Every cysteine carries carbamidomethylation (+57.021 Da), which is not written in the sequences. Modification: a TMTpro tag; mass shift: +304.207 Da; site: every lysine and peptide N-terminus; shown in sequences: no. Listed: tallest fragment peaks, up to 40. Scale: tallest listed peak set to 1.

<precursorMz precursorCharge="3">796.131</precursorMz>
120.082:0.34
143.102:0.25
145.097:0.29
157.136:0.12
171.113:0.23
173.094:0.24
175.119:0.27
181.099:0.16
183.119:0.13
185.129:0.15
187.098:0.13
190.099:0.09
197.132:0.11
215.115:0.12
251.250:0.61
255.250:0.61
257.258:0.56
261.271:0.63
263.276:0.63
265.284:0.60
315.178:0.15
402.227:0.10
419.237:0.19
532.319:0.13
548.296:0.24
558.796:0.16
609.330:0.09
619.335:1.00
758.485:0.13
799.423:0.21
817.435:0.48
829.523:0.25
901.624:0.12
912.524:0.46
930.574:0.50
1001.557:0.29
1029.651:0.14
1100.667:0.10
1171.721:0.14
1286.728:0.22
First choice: AGDAPTLADVAAVTALLLPFR
Confidence in the match: 99%
Formula: C103[13C]7H181N25[15N]2O31; Bond coverage: 13 of 20; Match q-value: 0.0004; Cleavage: one end was not made by the enzyme
Peak assignments: 120.082: immonium F; 171.113: int. VA; 175.119: y1; 185.129: int. LA; 419.237: y3; 532.319: y4; 548.296: b3; 619.335: b4; 758.485: y6; 799.423: b6-H2O; 817.435: b6; 829.523: y7; 912.524: b7-H2O; 930.574: y8; 1001.557: b8; 1029.651: y9; 1100.667: y10; 1171.721: y11

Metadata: The origin of the sample is Cricetulus griseus. Recorded for this sample: run type: fraction series; strain: CHO-K1 GS; material: cells; extract: tryptic peptides, high pH reversed-phase fraction; fraction: fraction 4. Protease used: trypsin. Instrument: timsTOF Pro.